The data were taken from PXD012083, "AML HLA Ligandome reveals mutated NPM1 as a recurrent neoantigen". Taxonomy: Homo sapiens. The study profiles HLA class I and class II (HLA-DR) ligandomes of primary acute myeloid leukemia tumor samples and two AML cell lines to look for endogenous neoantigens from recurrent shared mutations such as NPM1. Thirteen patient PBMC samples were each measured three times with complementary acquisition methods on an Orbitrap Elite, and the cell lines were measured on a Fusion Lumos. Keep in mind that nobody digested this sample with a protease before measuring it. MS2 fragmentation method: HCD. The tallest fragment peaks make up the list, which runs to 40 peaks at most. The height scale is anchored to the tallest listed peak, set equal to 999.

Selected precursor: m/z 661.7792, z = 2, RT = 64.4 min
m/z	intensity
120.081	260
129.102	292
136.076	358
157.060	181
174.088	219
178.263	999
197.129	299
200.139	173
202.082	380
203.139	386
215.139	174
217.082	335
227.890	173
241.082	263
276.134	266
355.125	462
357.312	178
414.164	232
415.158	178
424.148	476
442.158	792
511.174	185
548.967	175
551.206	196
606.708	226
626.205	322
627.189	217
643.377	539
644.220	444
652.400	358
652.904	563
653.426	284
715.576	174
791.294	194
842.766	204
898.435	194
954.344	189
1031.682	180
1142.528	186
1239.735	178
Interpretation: (-17.03)-QENSSDFQSNIA
Match probability: 99%
PTMs: cyclisation to pyroglutamate on the N-terminus | Precursor error: +1.2 ppm | Explained intensity: 35% | Bonds covered: 6 of 11 | Species: Homo sapiens | Neutral mass: 1321.544 Da | Order not fixed by the main ion series: Q1-E2, S5-D6, Q8-N10, I11-A12
Fragment matches: 203.14 y2; 241.08 b2; 355.13 b3; 442.16 b4; 644.22 b6; 791.29 b7; 424.15 b4-H2O; 511.17 b5-H2O; 626.21 b6-H2O; 627.19 b6-NH3; 414.16 a4; 120.08 imm. F